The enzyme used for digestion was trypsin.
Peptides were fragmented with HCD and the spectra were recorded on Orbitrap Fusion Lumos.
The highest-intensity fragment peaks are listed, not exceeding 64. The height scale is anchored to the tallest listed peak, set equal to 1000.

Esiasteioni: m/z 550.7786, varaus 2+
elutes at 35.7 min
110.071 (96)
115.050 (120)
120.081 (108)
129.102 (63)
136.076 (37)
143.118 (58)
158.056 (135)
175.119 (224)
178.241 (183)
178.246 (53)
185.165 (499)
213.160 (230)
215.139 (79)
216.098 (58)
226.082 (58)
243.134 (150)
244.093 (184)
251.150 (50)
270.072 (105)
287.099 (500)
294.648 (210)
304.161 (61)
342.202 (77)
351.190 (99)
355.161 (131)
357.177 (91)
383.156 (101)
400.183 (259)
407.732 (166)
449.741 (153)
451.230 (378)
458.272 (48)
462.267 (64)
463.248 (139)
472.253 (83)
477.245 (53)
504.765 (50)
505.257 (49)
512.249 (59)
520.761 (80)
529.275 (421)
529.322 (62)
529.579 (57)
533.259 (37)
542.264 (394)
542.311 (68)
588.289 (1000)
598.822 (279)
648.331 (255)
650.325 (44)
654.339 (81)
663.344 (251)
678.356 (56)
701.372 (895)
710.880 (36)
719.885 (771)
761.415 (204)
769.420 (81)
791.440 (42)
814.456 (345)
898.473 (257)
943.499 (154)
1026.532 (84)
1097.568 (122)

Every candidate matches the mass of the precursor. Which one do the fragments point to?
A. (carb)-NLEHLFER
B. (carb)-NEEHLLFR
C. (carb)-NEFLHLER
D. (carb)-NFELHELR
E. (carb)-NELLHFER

Which one? E, (carb)-NELLHFER. Matched b and y ions per candidate: 10 for A, 7 for B, 8 for C, 4 for D and 15 for E.

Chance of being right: 0.85
What each peak is: y1+ +R 175.119, y2+ +E 304.161, y3+ +F 451.230, y4+ +H 588.289, y4++ 294.648, y5+ +L 701.372, y5++ 351.190, y6+ +L 814.456, y6++ 407.732, y7+ +E 943.499, y7++ 472.253, b1+ +(carb)-N 158.056, b2+ +E 287.099, b3+ +L 400.183, b5+ +LH 650.325, y7-H2O++ 463.248, b2-NH3+ 270.072, b3-NH3+ 383.156, prec-NH3++ 542.264, int(EL-CO) 215.139, int(EL) 243.134, int(LH) 251.150, imm. H 110.071, imm. F 120.081